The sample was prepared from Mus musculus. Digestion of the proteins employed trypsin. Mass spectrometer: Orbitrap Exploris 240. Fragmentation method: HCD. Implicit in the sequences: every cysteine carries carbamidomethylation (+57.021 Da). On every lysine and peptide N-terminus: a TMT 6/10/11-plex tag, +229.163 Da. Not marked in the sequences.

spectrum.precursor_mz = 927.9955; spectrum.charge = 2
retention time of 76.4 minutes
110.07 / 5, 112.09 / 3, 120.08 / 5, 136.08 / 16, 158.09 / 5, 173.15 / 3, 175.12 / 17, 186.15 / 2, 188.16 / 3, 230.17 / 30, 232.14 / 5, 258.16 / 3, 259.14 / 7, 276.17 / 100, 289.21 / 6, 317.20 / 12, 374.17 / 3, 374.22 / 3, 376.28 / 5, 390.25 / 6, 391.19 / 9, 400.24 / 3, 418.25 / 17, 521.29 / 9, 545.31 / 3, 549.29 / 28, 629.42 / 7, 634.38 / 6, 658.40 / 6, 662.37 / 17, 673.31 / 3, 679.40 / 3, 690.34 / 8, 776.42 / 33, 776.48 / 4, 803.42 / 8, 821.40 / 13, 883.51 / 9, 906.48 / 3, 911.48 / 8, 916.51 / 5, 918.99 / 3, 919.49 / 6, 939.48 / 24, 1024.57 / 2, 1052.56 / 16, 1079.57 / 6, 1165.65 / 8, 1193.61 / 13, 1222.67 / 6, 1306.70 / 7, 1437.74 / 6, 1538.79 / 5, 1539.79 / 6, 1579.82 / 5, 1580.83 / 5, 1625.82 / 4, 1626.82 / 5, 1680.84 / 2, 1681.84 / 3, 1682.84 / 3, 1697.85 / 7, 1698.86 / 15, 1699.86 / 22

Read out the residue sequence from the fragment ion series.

The precursor ion (m/z 927.9955, charge 2+) has a neutral mass of 1853.976 Da.

y series | from C-terminus | start H2O + H+ (19.018):
y1 175.12: +156.10 = R
y2 276.17: +101.05 = T
y3 391.19: +115.02 = D
y? 690.34: +299.15 = a gap that fits L/I + W (order open)
y? 803.42: +113.08 = L/I
y? 916.51: +113.09 = L/I
y? 1079.57: +163.06 = Y
y? 1193.61: +114.04 = N
y? 1306.70: +113.09 = L/I
y? 1437.74: +131.04 = M
y? 1538.79: +101.05 = T
Remainder from the last y ion to MH+: 316.19 = S with the terminal +229.16

In the b series, reading runs from the N-terminus and begins at a proton (1.007):
b1 317.20: +316.19 = S with the terminal +229.16
b2 418.25: +101.05 = T
b3 549.29: +131.04 = M
b4 662.37: +113.08 = L/I
b5 776.42: +114.05 = N
b6 939.48: +163.06 = Y
b7 1052.56: +113.08 = L/I
b8 1165.65: +113.09 = L/I
b9 1222.67: +57.02 = G
b? 1579.82: +357.15 = an unassigned stretch
Last b -> MH+ - H2O (whole peptide): 257.15 = a gap that fits R + T (order open)

Joining the ladders at b 1222.67 and y 391.19: 242.13 = a gap that fits E + L/I (order open)

Sequence with mass gaps: STMLNYLLG(242.13 Da)DTR. L = Leu or Ile.

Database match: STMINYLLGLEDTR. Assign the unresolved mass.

242.13: LE, 242.127 by calculation
The whole peptide comes to 1853.976 Da, against 1853.976 measured.

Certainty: firm
Peak assignments: imm(R-NH3) = 112.09, imm(Y) = 136.08, y1-NH3 = 158.09, y1 = 175.12, intact tag = 230.17, y2-H2O = 258.16, y2-NH3 = 259.14, y2 = 276.17, a1 = 289.21, b1 = 317.20, y3-NH3 = 374.17, a2 = 390.25, y3 = 391.19, b2-H2O = 400.24, b2 = 418.25, a3 = 521.29, b3 = 549.29, a4 = 634.38, b4 = 662.37, y6-NH3 = 673.31, y6 = 690.34, b5 = 776.42, y7 = 803.42, a6 = 911.48, y8 = 916.51, parent-H2O 2+ = 918.99, parent-NH3 2+ = 919.49, b6 = 939.48, a7 = 1024.57, b7 = 1052.56, y9 = 1079.57, b8 = 1165.65, y10 = 1193.61, b9 = 1222.67, y11 = 1306.70, y12 = 1437.74, y13 = 1538.79, y13 isotope = 1539.79, b12 = 1579.82, b12 isotope = 1580.83